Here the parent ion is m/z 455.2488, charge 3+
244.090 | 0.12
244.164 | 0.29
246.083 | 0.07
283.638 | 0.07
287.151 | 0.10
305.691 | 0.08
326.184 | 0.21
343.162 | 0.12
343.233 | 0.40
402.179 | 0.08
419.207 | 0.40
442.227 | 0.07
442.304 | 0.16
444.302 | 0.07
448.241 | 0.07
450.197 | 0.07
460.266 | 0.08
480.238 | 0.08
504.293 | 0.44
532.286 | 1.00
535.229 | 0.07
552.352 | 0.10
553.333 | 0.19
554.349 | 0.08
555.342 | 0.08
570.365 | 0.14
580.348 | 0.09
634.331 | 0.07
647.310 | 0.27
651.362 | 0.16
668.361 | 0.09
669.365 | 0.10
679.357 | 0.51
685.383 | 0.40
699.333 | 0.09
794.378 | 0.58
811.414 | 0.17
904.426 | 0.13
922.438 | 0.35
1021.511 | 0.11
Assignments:
y2 +PK 244.164
y3 +V 343.233
y4 +V 442.304
y5 +Q 570.365
y6 +D 685.383
b3 +FRD 419.207
b4 +I 532.286
b5 +F 679.357
b6 +D 794.378
b7 +Q 922.438
b8 +V 1021.511
y5-17 553.333
y6-17 668.361
b2-17 287.151
b3-17 402.179
b7-18 904.426
a4 504.293
a5 651.362
int. DQ 244.090
int. DQV 343.162
int. DQVV 442.227
Possible sequences:
1. FRDIFDQVVPK - very strong, 99%
Modified residues: none
Formula: C64H98N16O17
Precursor error: -3.7 ppm
Intensity explained: 75%
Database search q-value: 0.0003
Stretches of unproven order: F1-D3, P10-K11

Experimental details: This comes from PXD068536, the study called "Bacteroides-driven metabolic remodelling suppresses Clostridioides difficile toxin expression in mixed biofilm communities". The biological material was derived from Phocaeicola dorei CL02T00C15. Experimental condition: strain: CL02T00C15; medium: SAB+ broth. The sample was digested using trypsin. Note that the instrument was timsTOF Pro.